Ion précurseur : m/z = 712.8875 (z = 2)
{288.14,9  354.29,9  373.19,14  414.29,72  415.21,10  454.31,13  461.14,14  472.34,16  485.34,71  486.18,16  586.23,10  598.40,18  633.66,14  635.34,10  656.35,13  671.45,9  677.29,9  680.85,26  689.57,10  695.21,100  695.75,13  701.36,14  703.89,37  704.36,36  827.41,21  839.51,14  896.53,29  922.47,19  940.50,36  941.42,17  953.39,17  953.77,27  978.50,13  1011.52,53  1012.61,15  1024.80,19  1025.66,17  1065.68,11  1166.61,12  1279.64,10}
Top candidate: DGDIAGGGALIAPVAK
Reliability: 99%
Chemical formula: C62H105N17O21
Theoretical neutral mass: 1423.7671 Da
Matched intensity: 55%
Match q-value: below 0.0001
Neutral mass: 1423.760 Da
Assigned peaks:
414.29,y(4)
485.34,y(5) +A
598.40,y(6) +I
839.51,y(9) +GAL
896.53,y(10) +G
288.14,b(3) +DGD
472.34,b(5) +IA
586.23,b(7) +GG
827.41,b(10) +GAL
940.50,b(11) +I
1011.52,b(12) +A
454.31,b(5)-H2O
922.47,b(11)-H2O
373.19,a(4)
703.89,parent-H2O++
415.21,y(4) M+1
486.18,y(5) M+1
941.42,b(11) M+1
1012.61,b(12) M+1

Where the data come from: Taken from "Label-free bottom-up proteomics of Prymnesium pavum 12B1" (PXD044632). The sample was taken from Prymnesium parvum. Experimental condition: strain: 12B1; material: lyophilized cell pellet; extract: tryptic peptides (urea/SDS lysate). The enzyme used for digestion was trypsin. Instrument: Orbitrap Fusion (fragmentation by CID). Fragment masses are of low resolution, good to about 0.5 m/z.